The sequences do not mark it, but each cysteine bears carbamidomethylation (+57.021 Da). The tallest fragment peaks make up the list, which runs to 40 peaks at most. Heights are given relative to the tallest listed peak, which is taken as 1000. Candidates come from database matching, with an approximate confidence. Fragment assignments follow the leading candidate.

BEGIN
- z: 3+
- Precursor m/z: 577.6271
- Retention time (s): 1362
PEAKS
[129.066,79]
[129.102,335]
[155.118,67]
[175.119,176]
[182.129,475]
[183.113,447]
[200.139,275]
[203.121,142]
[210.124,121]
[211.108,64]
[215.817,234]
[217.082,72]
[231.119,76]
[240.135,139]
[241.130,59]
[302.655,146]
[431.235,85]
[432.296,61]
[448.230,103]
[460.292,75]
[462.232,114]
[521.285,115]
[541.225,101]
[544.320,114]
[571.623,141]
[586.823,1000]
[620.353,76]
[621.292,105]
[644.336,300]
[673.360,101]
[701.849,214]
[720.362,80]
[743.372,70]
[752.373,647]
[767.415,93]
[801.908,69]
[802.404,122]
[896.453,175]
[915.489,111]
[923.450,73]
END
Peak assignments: 586.823: y9 2+, 752.373: y12 2+, 644.336: y10 2+, 200.139: a2, 701.849: y11 2+, 175.119: y1, 571.623: precursor-H2O 3+, 802.404: y6, 210.124: b2-H2O, 544.320: y4, 915.489: y7, 673.360: y5, 541.225: b5-H2O, 431.235: y3, 217.082: internal TD, 743.372: y12-H2O 2+, 801.908: y13 2+, 211.108: b2-NH3
Peptide matches:
  QVTDDTRIEELQQR | 0.99
Modified residues: none
Molecular formula: C70H119N23O28
Calculated mass: 1729.8595 Da
Precursor error: -0.0 ppm
Protein's organism: Echinococcus multilocularis
Precursor neutral mass: 1729.859 Da

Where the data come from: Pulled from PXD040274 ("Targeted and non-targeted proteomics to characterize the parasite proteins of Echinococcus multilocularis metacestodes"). The biological source of the sample is Echinococcus multilocularis. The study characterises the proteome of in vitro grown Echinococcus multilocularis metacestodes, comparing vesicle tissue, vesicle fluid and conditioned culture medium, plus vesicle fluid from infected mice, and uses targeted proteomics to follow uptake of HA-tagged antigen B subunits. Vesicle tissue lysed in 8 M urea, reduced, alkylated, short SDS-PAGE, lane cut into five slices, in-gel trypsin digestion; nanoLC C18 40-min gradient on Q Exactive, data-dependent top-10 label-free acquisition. Recorded for this sample: material: metacestode vesicle tissue; method: nanoLC C18, Q Exactive, data-dependent label-free. Proteolysis: trypsin. Which fragmentation method? HCD.